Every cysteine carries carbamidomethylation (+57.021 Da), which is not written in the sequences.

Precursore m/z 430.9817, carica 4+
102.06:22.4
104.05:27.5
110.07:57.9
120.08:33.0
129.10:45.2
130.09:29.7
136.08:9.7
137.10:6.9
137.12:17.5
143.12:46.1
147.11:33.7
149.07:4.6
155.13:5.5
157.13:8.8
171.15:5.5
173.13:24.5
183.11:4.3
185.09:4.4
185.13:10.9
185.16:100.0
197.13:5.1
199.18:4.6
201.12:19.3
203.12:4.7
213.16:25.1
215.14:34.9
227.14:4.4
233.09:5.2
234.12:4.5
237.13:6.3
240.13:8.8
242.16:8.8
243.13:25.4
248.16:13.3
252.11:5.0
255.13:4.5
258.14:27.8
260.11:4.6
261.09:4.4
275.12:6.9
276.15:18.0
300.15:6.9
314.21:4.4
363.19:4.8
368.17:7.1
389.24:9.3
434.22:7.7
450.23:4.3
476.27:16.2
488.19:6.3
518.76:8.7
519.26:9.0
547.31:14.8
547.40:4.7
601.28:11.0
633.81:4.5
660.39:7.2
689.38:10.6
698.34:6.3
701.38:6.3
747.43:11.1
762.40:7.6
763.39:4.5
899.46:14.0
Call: LVLEMVHHNTASLEK
Assignment confidence: almost certain
Alternatives: none close
Theoretical neutral mass: 1719.8978 Da
Precursor error: -0.1 ppm
Explained intensity: 67%
Cleavages seen: 11 of 14
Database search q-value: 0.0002
Protein match: Tyrosine-protein kinase BAZ1B (BAZ1B, Q9UIG0)
Protein positions: 87-101
Protein's organism: Homo sapiens
Neutral mass: 1719.898 Da
Peak labels:
102.06:22.4 imm E
104.05:27.5 imm M
110.07:57.9 imm H
120.08:33.0 n/a
129.10:45.2 y1-H2O
130.09:29.7 y1-NH3
136.08:9.7 n/a
137.10:6.9 n/a
137.12:17.5 n/a
143.12:46.1 n/a
147.11:33.7 y1
149.07:4.6 n/a
155.13:5.5 n/a
157.13:8.8 n/a
171.15:5.5 n/a
173.13:24.5 int SL-CO
183.11:4.3 int SL-H2O
185.09:4.4 n/a
185.13:10.9 n/a
185.16:100.0 a2
197.13:5.1 n/a
199.18:4.6 n/a
201.12:19.3 int SL
203.12:4.7 n/a
213.16:25.1 b2
215.14:34.9 int LE-CO
227.14:4.4 n/a
233.09:5.2 int EM-CO
234.12:4.5 n/a
237.13:6.3 int VH
240.13:8.8 n/a
242.16:8.8 n/a
243.13:25.4 int LE
248.16:13.3 n/a
252.11:5.0 int HN
255.13:4.5 n/a
258.14:27.8 y2-H2O
260.11:4.6 n/a
261.09:4.4 int EM
275.12:6.9 int HH
276.15:18.0 y2
300.15:6.9 n/a
314.21:4.4 n/a
363.19:4.8 n/a
368.17:7.1 int MVH
389.24:9.3 y3
434.22:7.7 n/a
450.23:4.3 y8^2
476.27:16.2 y4
488.19:6.3 n/a
518.76:8.7 y9^2
519.26:9.0 y9^2 M+1
547.31:14.8 y5
547.40:4.7 n/a
601.28:11.0 n/a
633.81:4.5 y11^2
660.39:7.2 n/a
689.38:10.6 n/a
698.34:6.3 y12^2
701.38:6.3 n/a
747.43:11.1 n/a
762.40:7.6 y7
763.39:4.5 n/a
899.46:14.0 y8

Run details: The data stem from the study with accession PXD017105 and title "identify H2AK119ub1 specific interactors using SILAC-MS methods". Organism of origin: Homo sapiens. The study seeks nuclear proteins that bind specifically to nucleosomes carrying H2A lysine 119 monoubiquitination. Immobilised unmodified H2A or H2AK119ub1 mononucleosomes were incubated with SILAC light or heavy 293T nuclear extracts, and the pull-downs were combined and analysed in forward and label-swapped reverse experiments, each in duplicate. The sample: strain: HEK293T; material: nuclear extract pull-down; extract: mononucleosome pull-down, in-gel digest; bait: H2AK119ub1 mononucleosome and unmodified H2A mononucleosome mixed. The digesting enzyme was trypsin. Fragmentation: HCD; instrument: Q Exactive.